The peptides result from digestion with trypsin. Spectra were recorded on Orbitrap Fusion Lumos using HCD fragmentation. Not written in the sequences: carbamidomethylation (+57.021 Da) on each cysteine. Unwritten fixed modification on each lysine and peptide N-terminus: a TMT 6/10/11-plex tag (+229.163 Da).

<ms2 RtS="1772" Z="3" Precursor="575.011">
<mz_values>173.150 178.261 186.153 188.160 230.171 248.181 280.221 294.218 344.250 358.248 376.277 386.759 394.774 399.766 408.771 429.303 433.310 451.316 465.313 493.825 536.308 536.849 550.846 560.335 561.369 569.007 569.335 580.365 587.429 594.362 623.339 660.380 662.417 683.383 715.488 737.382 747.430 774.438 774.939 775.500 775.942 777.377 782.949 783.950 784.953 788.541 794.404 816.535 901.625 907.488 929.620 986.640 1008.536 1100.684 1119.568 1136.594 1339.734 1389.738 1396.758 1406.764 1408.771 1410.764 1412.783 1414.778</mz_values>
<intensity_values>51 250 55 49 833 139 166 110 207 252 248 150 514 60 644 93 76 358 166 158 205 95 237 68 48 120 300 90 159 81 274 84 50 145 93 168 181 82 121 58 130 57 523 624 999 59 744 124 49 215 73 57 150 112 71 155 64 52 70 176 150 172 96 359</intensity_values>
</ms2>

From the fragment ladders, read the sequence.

A precursor at m/z 575.011 with charge 3+ means a neutral mass of 1722.011 Da.

y series (read from the C-terminus; start 19.018, water plus a proton):
y1 376.277: +357.259 = K(+229.16)
y2 536.308: +160.031 = C(+57.02)
y3 623.339: +87.031 = S
y4 737.382: +114.043 = N
y5 794.404: +57.022 = G
y6 907.488: +113.084 = L/I
y7 1008.536: +101.048 = T
y8 1136.594: +128.058 = Q
Last y ion to whole peptide (MH+): 586.42 = K(+229.16) with the terminal +229.16

b series from the N-terminal end, starting value H+ (1.007):
b1 587.429: +586.422 = K(+229.16) with the terminal +229.16
b2 715.488: +128.059 = Q
b3 816.535: +101.047 = T
b4 929.620: +113.085 = L/I
b5 986.640: +57.020 = G
b6 1100.684: +114.044 = N
MH+ less water exceeds the last b ion by 604.32, corresponding to an unresolved gap

Matched peptide: KQTIGNSCK. Calculated mass: 1722.007 Da. Note that the steps do not separate L from I.

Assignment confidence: 0.99
Assigned peaks:
230.171: intact tag
294.218: b1 2+
358.248: b2 2+
376.277: y1
399.766: b3-H2O 2+
408.771: b3 2+
465.313: b4 2+
493.825: b5 2+
536.308: y2
550.846: b6 2+
569.007: parent-H2O 3+
569.335: parent-NH3 3+
587.429: b1
594.362: b7 2+
623.339: y3
715.488: b2
737.382: y4
777.377: y5-NH3
788.541: a3
794.404: y5
816.535: b3
901.625: a4
907.488: y6
929.620: b4
986.640: b5
1008.536: y7
1100.684: b6
1119.568: y8-NH3
1136.594: y8